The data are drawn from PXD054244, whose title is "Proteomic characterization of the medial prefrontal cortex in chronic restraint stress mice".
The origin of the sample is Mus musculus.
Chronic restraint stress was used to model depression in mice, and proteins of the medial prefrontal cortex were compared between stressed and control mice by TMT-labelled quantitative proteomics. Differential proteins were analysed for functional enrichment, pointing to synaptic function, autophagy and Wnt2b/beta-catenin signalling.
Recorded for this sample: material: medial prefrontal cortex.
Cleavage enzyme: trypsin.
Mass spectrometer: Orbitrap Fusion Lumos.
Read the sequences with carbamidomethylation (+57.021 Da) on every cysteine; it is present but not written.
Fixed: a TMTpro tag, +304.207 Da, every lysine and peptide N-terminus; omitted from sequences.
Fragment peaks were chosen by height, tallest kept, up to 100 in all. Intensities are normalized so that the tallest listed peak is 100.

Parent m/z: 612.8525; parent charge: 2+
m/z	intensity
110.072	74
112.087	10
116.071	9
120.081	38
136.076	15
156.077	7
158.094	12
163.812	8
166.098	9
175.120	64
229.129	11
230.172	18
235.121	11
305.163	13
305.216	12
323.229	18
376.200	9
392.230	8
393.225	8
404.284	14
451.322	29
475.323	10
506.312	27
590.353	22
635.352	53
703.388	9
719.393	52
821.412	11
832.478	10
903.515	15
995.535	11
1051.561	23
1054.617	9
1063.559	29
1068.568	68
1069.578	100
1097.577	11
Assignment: VADEIAFR
Certainty: 0.99
Molecular formula: C49[13C]7H90N12[15N]2O16; Matched intensity: 44%; Organism: Mus musculus; Precursor neutral mass: 1223.690 Da
Assigned peaks: y1 (175.120), y3 (393.225), y4 (506.312), y5 (635.352), y7 (821.412), b1 (404.284), b2 (475.323), b3 (590.353), b4 (719.393), b5 (832.478), b6 (903.515), y1-NH3 (158.094), y2-NH3 (305.163), y3-NH3 (376.200), Imm-R-NH3 (112.087), Imm-F (120.081), cleaved tag (305.216)